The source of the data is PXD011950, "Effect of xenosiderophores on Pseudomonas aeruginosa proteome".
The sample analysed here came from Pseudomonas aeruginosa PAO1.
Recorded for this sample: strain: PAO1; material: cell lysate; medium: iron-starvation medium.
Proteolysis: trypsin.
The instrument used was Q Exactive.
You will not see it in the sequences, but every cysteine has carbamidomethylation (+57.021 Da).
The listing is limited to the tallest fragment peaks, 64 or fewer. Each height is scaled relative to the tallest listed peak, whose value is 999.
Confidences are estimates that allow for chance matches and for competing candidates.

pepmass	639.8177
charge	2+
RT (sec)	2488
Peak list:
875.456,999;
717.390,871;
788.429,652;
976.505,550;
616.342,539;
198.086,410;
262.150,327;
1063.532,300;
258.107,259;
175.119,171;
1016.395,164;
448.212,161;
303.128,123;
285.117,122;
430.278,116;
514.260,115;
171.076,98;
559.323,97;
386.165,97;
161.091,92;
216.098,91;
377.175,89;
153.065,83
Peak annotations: 175.119: y1, 198.086: b3-H2O, 216.098: b3, 258.107: internal GEA, 285.117: b4-H2O, 303.128: b4, 386.165: b5-H2O, 430.278: y4, 559.323: y5, 616.342: y6, 717.390: y7, 788.429: y8, 875.456: y9, 976.505: y10, 1063.532: y11
Candidate: GSASTSATGEAAIR
Conf.: 0.99
Formula: C50H87N17O22 | Calculated mass: 1277.6212 Da | Bond coverage: 9 of 13 | Organism: Pseudomonas aeruginosa | Residues whose order the peaks leave open: G1-A3, A11-I13